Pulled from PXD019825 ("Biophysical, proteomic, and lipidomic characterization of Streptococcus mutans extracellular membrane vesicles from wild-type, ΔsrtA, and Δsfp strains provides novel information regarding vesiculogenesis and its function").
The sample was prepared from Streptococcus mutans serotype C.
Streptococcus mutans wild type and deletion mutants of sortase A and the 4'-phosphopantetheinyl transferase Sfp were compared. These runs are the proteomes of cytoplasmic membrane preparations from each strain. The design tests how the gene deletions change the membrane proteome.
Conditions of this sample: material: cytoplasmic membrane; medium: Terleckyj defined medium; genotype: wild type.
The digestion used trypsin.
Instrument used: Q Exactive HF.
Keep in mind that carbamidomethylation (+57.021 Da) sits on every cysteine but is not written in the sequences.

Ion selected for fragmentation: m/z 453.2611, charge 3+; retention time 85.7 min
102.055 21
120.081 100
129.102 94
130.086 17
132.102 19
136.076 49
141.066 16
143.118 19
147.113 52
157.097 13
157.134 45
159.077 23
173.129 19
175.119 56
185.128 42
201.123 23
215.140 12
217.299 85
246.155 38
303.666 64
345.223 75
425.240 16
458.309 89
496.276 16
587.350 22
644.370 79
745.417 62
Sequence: ESILAVTGEIVAR
Confidence in the match: high, 99%
Modifications: none
Calculated mass: 1356.7613 Da
Bond coverage: 7 of 12
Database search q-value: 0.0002
Protein match: Aspartate--tRNA(Asp/Asn) ligase (aspS1, Q8DSG3)
Observed mass: 1356.761 Da
What each peak is: y(1) (175.119), y(2) (246.155), y(3) (345.223), y(4) (458.309), y(5) (587.350), y(6) (644.370), y(7) (745.417), b(4)-H2O (425.240), b(5)-H2O (496.276), a(1) (102.055), internal-TG-H2O (141.066), internal-LA-CO (157.134), internal-TG (159.077), internal-SI-CO (173.129), internal-LA (185.128), internal-SI (201.123)